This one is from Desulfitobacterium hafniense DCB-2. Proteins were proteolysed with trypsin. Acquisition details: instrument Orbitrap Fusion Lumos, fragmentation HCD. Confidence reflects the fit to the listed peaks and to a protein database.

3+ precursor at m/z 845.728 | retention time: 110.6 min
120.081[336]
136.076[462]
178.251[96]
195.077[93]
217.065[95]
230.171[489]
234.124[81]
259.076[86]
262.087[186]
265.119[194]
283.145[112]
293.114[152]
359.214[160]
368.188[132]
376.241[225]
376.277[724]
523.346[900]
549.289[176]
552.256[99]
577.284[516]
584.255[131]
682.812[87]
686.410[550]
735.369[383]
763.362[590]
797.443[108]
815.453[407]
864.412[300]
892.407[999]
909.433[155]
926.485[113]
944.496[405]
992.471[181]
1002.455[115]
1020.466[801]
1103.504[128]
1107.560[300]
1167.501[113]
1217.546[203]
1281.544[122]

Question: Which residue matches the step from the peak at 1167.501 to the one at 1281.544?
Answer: Observed 114.043, residue mass 114.043, matched to asparagine (N).

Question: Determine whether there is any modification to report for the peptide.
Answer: Yes. To report: a TMT 6/10/11-plex tag on the N-terminus, dioxidation on W2, oxidation on M6 and a TMT 6/10/11-plex tag on K14.

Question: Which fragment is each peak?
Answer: immonium F (120.08), immonium Y (136.08), whole tag (230.17), int M[+15.9949]N (262.09), int YE-CO (265.12), int YE (293.11), b(1) (359.21), y(1) (376.28), y(2) (523.35), a(2) (549.29), b(2) (577.28), y(3) (686.41), a(3) (735.37), b(3) (763.36), y(4)-H2O (797.44), y(4) (815.45), a(4) (864.41), b(4) (892.41), y(5)-H2O (926.49), y(5) (944.50), a(5) (992.47), b(5)-H2O (1002.46), b(5) (1020.47), b(6)-CH4SO (1103.50), y(6) (1107.56), b(6) (1167.50), b(7)-CH4SO (1217.55), b(7) (1281.54)

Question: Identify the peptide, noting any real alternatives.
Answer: [+229.1629]-EW[+31.9898]WEQM[+15.9949]NFYEEYFK[+229.1629]
P(correct): 90%
Could also be: none